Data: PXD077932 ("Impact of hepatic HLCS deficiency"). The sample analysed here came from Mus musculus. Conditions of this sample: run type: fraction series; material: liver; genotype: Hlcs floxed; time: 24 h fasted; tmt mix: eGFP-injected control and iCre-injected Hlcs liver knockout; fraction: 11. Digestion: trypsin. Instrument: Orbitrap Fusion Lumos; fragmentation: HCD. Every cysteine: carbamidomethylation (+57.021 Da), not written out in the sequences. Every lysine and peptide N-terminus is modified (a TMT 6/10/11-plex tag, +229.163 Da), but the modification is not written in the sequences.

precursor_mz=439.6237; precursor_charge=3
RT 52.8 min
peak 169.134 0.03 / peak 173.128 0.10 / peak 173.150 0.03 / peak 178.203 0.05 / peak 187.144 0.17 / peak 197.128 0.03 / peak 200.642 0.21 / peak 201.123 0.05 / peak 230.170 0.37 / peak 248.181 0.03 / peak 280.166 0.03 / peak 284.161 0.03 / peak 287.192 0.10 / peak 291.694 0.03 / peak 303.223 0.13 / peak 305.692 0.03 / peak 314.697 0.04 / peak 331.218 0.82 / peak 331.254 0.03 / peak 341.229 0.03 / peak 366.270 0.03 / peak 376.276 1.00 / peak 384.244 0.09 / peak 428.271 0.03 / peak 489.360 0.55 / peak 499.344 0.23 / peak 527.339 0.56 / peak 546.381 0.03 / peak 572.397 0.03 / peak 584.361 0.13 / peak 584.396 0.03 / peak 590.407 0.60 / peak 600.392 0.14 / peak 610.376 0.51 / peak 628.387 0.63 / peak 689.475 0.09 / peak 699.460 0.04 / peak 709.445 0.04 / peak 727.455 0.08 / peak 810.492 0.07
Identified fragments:
mz,ion
376.276,y1 +K
489.360,y2 +L
590.407,y3 +T
689.475,y4 +V
331.218,b1 +T
428.271,b2 +P
527.339,b3 +V
628.387,b4 +T
727.455,b5 +V
572.397,y3-18
287.192,y3-17^2
610.376,b4-18
709.445,b5-18
810.492,b6-18
303.223,a1
499.344,a3
600.392,a4
699.460,a5
169.134,int(PV-28)
173.128,int(VT-28)
197.128,int(PV)
201.123,int(VT)
230.170,intact tag
Proposed sequence: TPVTVTLK (near certain)
Modifications: only the fixed ones; Theoretical neutral mass: 1315.8481 Da; Error: +0.9 ppm; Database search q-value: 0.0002; Observed mass: 1315.849 Da